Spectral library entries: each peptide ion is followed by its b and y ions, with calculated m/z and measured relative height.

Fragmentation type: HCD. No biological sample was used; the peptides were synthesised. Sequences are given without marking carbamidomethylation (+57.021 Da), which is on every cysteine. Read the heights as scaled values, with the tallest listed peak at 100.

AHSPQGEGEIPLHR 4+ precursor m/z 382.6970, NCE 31
175.119 18 [y1]
209.103 28 [b2]
261.127 1 [b5++]
261.661 26 [y4++]
296.135 33 [b3]
312.178 14 [y2]
318.203 4 [y5++]
393.188 2 [b4]
425.262 11 [y3]
521.247 2 [b5]
522.315 100 [y4]
578.268 3 [b6]
635.399 10 [y5]
764.441 2 [y6]
821.463 7 [y7]

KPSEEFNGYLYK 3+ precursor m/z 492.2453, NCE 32
147.113 29 [y1]
157.097 1 [b3++]
212.134 2 [y3++]
226.155 27 [b2]
286.140 2 [b5++]
293.665 3 [y4++]
310.176 65 [y2]
313.187 4 [b3]
322.176 1 [y5++]
379.198 1 [y6++]
416.695 1 [b7++]
423.260 38 [y3]
442.230 24 [b4]
445.206 1 [b8++]
571.272 100 [b5]
586.324 15 [y4]
643.345 38 [y5]
718.341 19 [b6]
757.388 8 [y6]
832.384 1 [b7]
889.405 2 [b8]
904.456 1 [y7]
1052.468 1 [b9]

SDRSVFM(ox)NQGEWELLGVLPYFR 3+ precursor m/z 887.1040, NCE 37
175.119 18 [y1]
291.655 2 [y4++]
322.187 5 [y2]
359.167 5 [b3]
446.199 5 [b4]
545.268 10 [b5]
569.751 5 [b10++]
582.303 47 [y4]
692.336 14 [b6]
695.388 30 [y5]
727.312 6 [b12++]
791.833 8 [b13++]
794.456 17 [y6]
839.372 12 [b7]
851.477 100 [y7]
953.415 5 [b8]
964.561 37 [y8]
1077.646 20 [y9]
1081.473 7 [b9]
1138.495 5 [b10]
1206.688 11 [y10]
1267.537 24 [b11]
1453.616 4 [b12]
1582.659 3 [b13]

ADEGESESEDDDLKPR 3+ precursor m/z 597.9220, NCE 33
175.119 18 [y1]
187.071 100 [b2]
257.179 4 [y4++]
272.172 87 [y2]
316.114 18 [b3]
372.206 10 [y6++]
400.267 29 [y3]
429.719 7 [y7++]
494.241 13 [y8++]
513.351 27 [y4]
537.757 72 [y9++]
602.278 32 [y10++]
628.378 15 [y5]
645.794 86 [y11++]
710.315 16 [y12++]
738.826 60 [y13++]
743.405 20 [y6]
803.347 26 [y14++]
858.432 30 [y7]
987.474 31 [y8]
1074.506 36 [y9]
1290.581 7 [y11]

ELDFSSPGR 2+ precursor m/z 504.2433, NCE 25
175.119 2 [y1]
208.616 1 [y4++]
232.140 2 [y2]
243.134 16 [b2]
252.132 1 [y5++]
325.666 7 [y6++]
329.193 46 [y3]
358.161 10 [b3]
383.180 3 [y7++]
416.225 48 [y4]
439.722 2 [y8++]
503.257 100 [y5]
505.229 2 [b4]
592.261 1 [b5]
650.326 30 [y6]
679.293 1 [b6]
765.353 55 [y7]
878.437 1 [y8]

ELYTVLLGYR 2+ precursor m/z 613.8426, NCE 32
175.119 8 [y1]
243.134 30 [b2]
338.182 6 [y2]
395.204 51 [y3]
406.197 4 [b3]
507.245 3 [b4]
508.288 49 [y4]
606.313 1 [b5]
621.372 100 [y5]
719.397 1 [b6]
720.440 56 [y6]
821.488 73 [y7]
984.551 76 [y8]
1097.635 2 [y9]

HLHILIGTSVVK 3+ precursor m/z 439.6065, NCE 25
147.113 11 [y1]
173.128 2 [y3++]
194.608 2 [b3++]
246.181 8 [y2]
251.150 37 [b2]
307.692 55 [b5++]
345.250 2 [y3]
352.221 7 [y7++]
364.234 15 [b6++]
388.209 49 [b3]
392.745 4 [b7++]
408.763 2 [y8++]
432.282 8 [y4]
486.785 3 [b9++]
501.293 71 [b4]
533.329 10 [y5]
590.351 100 [y6]
614.377 47 [b5]
703.435 99 [y7]
727.461 3 [b6]
816.519 20 [y8]
929.603 2 [y9]
972.562 1 [b9]

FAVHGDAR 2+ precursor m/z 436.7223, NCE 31
175.119 8 [y1]
219.113 40 [b2]
246.156 100 [y2]
278.135 91 [y5++]
318.181 1 [b3]
327.670 19 [y6++]
361.183 3 [y3]
363.188 12 [y7++]
418.204 42 [y4]
455.240 3 [b4]
512.262 1 [b5]
555.263 57 [y5]
627.289 5 [b6]
654.332 24 [y6]
725.369 7 [y7]